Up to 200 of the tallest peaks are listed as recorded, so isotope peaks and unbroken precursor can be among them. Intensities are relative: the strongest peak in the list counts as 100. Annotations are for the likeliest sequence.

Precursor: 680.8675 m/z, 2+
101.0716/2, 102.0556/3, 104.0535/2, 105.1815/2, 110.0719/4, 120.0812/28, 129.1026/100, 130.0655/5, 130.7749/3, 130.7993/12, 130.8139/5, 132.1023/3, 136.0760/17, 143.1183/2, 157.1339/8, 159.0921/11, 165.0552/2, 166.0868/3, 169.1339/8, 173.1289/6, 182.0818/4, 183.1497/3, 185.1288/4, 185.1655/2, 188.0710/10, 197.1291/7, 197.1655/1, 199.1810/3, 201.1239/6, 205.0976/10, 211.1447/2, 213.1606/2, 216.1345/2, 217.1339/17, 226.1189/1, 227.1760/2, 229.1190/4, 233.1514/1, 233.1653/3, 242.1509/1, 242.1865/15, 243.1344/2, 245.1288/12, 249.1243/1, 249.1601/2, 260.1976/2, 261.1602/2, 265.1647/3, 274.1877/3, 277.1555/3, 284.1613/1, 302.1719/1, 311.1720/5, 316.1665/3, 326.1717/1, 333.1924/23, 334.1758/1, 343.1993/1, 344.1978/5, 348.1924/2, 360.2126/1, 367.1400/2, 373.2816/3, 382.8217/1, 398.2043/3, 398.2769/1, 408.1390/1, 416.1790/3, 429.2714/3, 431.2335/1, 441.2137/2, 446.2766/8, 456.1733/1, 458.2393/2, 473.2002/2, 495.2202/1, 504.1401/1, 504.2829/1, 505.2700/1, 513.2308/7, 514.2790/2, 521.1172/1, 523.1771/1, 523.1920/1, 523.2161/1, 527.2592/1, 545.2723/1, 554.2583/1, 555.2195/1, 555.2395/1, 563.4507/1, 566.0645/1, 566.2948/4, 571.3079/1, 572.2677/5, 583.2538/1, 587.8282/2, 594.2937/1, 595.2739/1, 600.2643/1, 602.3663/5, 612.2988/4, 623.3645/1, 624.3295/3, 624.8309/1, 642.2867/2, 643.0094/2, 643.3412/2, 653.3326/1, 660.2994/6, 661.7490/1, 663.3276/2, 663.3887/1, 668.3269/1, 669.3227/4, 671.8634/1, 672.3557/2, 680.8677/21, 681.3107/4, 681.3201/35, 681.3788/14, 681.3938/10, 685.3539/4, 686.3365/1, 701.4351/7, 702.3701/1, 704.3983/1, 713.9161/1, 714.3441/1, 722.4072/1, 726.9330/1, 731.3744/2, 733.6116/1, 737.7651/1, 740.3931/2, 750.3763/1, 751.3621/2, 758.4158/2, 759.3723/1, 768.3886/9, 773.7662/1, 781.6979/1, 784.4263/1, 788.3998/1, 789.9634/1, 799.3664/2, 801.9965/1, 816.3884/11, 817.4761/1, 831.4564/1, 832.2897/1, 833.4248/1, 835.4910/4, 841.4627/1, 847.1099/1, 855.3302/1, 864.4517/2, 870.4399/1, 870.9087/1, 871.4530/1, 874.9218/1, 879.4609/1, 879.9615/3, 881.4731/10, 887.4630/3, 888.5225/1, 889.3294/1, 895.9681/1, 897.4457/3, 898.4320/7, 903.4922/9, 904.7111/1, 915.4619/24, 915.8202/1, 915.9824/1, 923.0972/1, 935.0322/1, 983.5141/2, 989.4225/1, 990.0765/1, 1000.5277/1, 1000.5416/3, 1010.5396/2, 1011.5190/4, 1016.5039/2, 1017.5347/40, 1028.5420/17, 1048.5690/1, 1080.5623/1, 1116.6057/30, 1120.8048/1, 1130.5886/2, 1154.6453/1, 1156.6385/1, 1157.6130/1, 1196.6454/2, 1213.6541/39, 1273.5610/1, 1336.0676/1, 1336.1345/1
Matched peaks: 205.0976 y1 +W; 333.1924 y2 +K; 446.2766 y3 +L; 602.3663 y5 +GV; 701.4351 y6 +V; 903.4922 y8 +SD; 1017.5347 y9 +N; 1116.6057 y10 +V; 1213.6541 y11 +P; 245.1288 b2 +FP; 344.1978 b3 +V; 458.2393 b4 +N; 545.2723 b5 +S; 660.2994 b6 +D; 759.3723 b7 +V; 816.3884 b8 +G; 915.4619 b9 +V; 1028.5420 b10 +L; 1156.6385 b11 +K; 316.1665 y2-NH3; 441.2137 b4-NH3; 527.2592 b5-H2O; 642.2867 b6-H2O; 799.3664 b8-NH3; 897.4457 b9-H2O; 898.4320 b9-NH3; 1010.5396 b10-H2O; 1011.5190 b10-NH3; 217.1339 a2; 731.3744 a7; 788.3998 a8; 887.4630 a9; 1000.5416 a10; 671.8634 precursor-H2O 2+; 672.3557 precursor-NH3 2+; 680.8677 precursor 2+; 169.1339 int. PV-CO; 185.1655 int. VL-CO; 197.1291 int. PV; 213.1606 int. VL; 242.1865 int. LK; 311.1720 int. PVN; 398.2043 int. PVNS; 398.2769 int. GVLK; 416.1790 int. VNSD; 513.2308 int. PVNSD; 612.2988 int. PVNSDV; 120.0812 immonium F; 159.0921 immonium W
Likeliest peptide: FPVNSDVGVLKW
Assignment confidence: near certain, 99%
Runners-up: none found
Theoretical neutral mass: 1359.7187 Da
Mass error: +1.3 ppm
Intensity explained: 49%
Bond coverage: 11 of 11
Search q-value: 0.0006
Protein match: Coatomer subunit delta (ARCN1, P48444)
Precursor neutral mass: 1359.720 Da
Residues whose order the peaks leave open: none

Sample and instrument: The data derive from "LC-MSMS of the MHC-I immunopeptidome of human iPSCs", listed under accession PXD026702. organism=Homo sapiens. Experimental condition: strain: Fibro-iPSC; material: cells; treatment: interferon gamma; dose: 40 ng/mL; time: 72 hours; extract: MHC class I immunoprecipitation (W6/32). Undigested sample; no protease applied. Which instrument? Q Exactive HF.